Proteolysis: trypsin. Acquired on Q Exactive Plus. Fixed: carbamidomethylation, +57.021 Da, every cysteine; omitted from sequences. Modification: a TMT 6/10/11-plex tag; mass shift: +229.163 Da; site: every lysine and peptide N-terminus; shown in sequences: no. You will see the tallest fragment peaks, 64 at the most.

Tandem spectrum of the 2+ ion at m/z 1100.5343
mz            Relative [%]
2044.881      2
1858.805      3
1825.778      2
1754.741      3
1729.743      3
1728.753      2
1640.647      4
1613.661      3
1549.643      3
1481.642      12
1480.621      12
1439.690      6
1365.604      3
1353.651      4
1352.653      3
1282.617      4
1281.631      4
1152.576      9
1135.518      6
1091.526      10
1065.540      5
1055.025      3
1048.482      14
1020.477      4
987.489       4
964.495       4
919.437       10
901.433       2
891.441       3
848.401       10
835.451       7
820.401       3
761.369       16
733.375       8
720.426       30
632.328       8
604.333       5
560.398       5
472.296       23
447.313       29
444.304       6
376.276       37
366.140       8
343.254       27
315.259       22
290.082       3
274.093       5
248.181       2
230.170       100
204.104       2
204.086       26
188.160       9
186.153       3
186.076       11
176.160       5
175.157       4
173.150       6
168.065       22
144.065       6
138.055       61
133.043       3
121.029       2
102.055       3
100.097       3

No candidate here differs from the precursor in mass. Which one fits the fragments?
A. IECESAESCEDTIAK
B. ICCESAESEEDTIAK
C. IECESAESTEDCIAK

C; IECESAESTEDCIAK. Matched b and y fragment ions: 18 for A, 5 for B and 22 for C.

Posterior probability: 99%
Peaks accounted for: 376.276 y1 | 447.313 y2 | 560.398 y3 | 720.426 y4 | 835.451 y5 | 964.495 y6 | 1065.540 y7 | 1152.576 y8 | 1352.653 y10 | 1439.690 y11 | 1728.753 y13 | 343.254 b1 | 472.296 b2 | 632.328 b3 | 761.369 b4 | 848.401 b5 | 919.437 b6 | 1048.482 b7 | 1135.518 b8 | 1365.604 b10 | 1480.621 b11 | 1640.647 b12 | 901.433 b6-H2O | 315.259 a1 | 444.304 a2 | 604.333 a3 | 733.375 a4 | 820.401 a5 | 891.441 a6 | 1091.526 parent-H2O²⁺ | 290.082 internal EC | 102.055 Imm-E | 133.043 Imm-C(cam) | 230.170 intact tag | 1353.651 y10 M+1 | 1729.743 y13 M+1